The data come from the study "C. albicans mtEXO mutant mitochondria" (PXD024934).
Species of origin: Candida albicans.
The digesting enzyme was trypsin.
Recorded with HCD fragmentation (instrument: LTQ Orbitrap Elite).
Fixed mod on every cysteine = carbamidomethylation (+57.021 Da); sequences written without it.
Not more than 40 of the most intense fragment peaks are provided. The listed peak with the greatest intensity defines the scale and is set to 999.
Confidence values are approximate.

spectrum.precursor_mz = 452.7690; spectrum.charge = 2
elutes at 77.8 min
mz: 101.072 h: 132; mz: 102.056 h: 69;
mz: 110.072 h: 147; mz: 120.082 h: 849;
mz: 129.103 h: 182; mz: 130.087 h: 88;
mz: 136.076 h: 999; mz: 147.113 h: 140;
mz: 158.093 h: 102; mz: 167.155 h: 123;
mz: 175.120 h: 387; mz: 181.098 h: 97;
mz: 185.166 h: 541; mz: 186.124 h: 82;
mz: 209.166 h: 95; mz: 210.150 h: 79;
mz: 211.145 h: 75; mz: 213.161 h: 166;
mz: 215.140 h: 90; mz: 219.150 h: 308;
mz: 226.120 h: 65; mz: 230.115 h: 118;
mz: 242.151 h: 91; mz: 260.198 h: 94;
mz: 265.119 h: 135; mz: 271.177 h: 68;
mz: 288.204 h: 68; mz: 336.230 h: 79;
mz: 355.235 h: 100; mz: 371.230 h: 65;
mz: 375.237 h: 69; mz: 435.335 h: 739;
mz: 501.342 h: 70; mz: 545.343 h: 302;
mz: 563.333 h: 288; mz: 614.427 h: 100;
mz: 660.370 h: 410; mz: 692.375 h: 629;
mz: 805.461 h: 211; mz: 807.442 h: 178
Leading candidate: VLEFQIR
Estimated confidence: 0.99
Mods: none | Calculated monoisotopic mass: 903.5178 Da | Mass error: +6.2 ppm | Share of listed intensity explained: 41% | Cleavages seen: 5 of 6 | Taxon: Candida albicans | Observed mass: 903.523 Da | Order not fixed by the main ion series: F4-Q5
Peak labels: 101.072 [immonium Q], 102.056 [immonium E], 120.082 [immonium F], 158.093 [y1-NH3], 175.120 [y1], 185.166 [a2], 213.161 [b2], 271.177 [y2-NH3], 288.204 [y2], 563.333 [y4], 692.375 [y5], 805.461 [y6]